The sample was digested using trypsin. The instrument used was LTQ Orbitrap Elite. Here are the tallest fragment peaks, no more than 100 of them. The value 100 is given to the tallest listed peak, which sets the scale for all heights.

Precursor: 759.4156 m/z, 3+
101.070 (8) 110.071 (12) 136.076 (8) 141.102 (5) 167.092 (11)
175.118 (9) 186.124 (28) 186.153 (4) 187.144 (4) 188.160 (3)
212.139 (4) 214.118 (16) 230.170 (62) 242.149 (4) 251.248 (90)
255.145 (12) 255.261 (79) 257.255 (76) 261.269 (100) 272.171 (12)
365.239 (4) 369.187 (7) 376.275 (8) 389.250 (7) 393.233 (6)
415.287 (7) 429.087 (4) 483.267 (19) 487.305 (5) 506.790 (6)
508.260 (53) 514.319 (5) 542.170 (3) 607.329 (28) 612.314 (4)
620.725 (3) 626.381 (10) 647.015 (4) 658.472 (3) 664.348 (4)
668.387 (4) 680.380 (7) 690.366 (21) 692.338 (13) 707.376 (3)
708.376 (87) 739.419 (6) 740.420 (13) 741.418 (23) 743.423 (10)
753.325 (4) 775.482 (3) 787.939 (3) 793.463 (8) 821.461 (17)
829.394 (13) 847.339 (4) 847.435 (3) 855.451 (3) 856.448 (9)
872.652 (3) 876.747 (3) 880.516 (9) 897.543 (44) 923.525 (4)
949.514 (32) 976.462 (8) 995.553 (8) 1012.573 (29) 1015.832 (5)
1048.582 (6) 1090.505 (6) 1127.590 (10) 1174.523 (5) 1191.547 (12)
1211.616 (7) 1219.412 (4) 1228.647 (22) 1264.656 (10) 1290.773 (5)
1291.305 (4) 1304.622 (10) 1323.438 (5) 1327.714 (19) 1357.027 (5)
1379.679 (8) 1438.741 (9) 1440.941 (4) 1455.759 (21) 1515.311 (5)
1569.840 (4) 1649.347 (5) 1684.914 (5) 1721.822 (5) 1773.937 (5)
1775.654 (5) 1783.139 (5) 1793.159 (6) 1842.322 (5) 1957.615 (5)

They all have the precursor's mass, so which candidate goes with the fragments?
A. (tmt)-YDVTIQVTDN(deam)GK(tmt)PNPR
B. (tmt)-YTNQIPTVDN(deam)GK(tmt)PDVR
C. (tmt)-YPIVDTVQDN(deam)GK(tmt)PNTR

A: (tmt)-YDVTIQVTDN(deam)GK(tmt)PNPR. The matched b and y ions number 19 for A, 2 for B and 2 for C.

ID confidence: secure
Labelled peaks: imm(Q) 101.070, imm(Y) 136.076, y_1+ 175.118, intact tag 230.170, y_2-NH3+ 255.145, y_2+ 272.171, a_1+ 365.239, y_3-NH3+ 369.187, b_1+ 393.233, y_4+ 483.267, y_7++ 506.790, b_2+ 508.260, b_3+ 607.329, internal GK(tmt)PN 626.381, a_4+ 680.380, b_4-H2O+ 690.366, b_4+ 708.376, a_5+ 793.463, b_5+ 821.461, y_6-NH3+ 880.516, y_6+ 897.543, b_6+ 949.514, y_7-NH3+ 995.553, y_7+ 1012.573, b_7+ 1048.582, y_8+ 1127.590, y_9-NH3+ 1211.616, y_9+ 1228.647, b_9+ 1264.656, y_10+ 1327.714, b_10+ 1379.679, y_11-NH3+ 1438.741, y_11+ 1455.759